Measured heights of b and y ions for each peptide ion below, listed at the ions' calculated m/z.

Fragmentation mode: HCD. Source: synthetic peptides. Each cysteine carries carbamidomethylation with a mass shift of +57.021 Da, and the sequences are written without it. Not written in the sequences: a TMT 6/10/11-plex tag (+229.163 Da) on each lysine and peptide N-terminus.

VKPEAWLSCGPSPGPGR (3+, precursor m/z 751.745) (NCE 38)
175.119 <19>[y1+] 232.140 <2>[y2+] 242.137 <4>[y5++] 329.193 <13>[y3+] 329.239 <37>[b1+] 334.180 <2>[y7++] 343.752 <38>[b2++] 386.215 <10>[y4+] 392.278 <2>[b3++] 456.800 <100>[b4++]
483.267 <55>[y5+] 492.318 <91>[b5++] 570.299 <10>[y6+] 585.358 <92>[b6++] 641.900 <42>[b7++] 667.352 <32>[y7+] 685.416 <19>[b8++] 686.497 <24>[b2+] 724.374 <51>[y8+] 765.431 <5>[b9++]
793.942 <12>[b10++] 842.468 <2>[b11++] 884.404 <28>[y9+] 885.984 <4>[b12++] 912.592 <13>[b4+] 962.999 <11>[y16++] 971.436 <71>[y10+] 983.629 <21>[b5+] 1040.058 <5>[b16++] 1084.520 <28>[y11+]
1169.708 <9>[b6+] 1270.600 <11>[y12+] 1282.792 <4>[b7+] 1341.637 <9>[y13+] 1369.824 <2>[b8+] 1470.679 <2>[y14+] 1567.732 <18>[y15+] 1924.990 <1>[y16+]

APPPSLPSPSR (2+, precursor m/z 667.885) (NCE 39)
175.119 <8>[y1+] 272.148 <1>[y5++] 301.207 <100>[b1+] 359.204 <5>[y3+] 398.260 <13>[b2+] 420.732 <10>[y8++] 469.259 <57>[y9++] 517.785 <22>[y10++] 543.289 <25>[y5+] 656.373 <5>[y6+]
679.398 <6>[b5+] 743.405 <6>[y7+] 792.482 <8>[b6+] 840.457 <29>[y8+] 937.510 <22>[y9+] 976.567 <2>[b8+] 1034.563 <79>[y10+] 1160.651 <2>[b10+]

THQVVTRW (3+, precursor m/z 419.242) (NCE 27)
205.097 <14>[y1+] 234.642 <12>[b2++] 281.161 <4>[y4++] 298.671 <84>[b3++] 331.218 <15>[b1+] 348.206 <20>[b4++] 361.198 <4>[y2+] 394.724 <2>[y6++] 397.740 <2>[b5++] 462.246 <40>[y3+]
463.254 <10>[y7++] 468.277 <93>[b2+] 561.314 <100>[y4+] 596.335 <14>[b3+] 660.383 <76>[y5+] 695.404 <2>[b4+] 788.441 <16>[y6+]

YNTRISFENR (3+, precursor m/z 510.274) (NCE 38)
175.119 <61>[y1+] 283.140 <3>[y4++] 289.162 <97>[y2+] 382.716 <47>[b4++] 393.234 <29>[b1+] 418.204 <17>[y3+] 439.258 <6>[b5++] 461.249 <7>[y7++] 482.774 <28>[b6++] 507.276 <46>[b2+]
511.773 <5>[y8++] 556.309 <34>[b7++] 565.273 <31>[y4+] 568.794 <16>[y9++] 608.324 <23>[b3+] 620.830 <99>[b8++] 652.305 <100>[y5+] 677.851 <59>[b9++] 765.389 <49>[y6+]

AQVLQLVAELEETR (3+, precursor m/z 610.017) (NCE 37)
175.119 <17>[y1+] 276.167 <26>[y2+] 405.209 <12>[y3+] 429.266 <35>[b2+] 528.334 <100>[b3+] 534.252 <20>[y4+] 641.418 <54>[b4+] 647.336 <30>[y5+] 769.477 <100>[b5+] 776.378 <30>[y6+]
847.416 <87>[y7+] 882.561 <28>[b6+] 946.484 <39>[y8+] 981.629 <4>[b7+] 1059.568 <17>[y9+] 1187.627 <7>[y10+]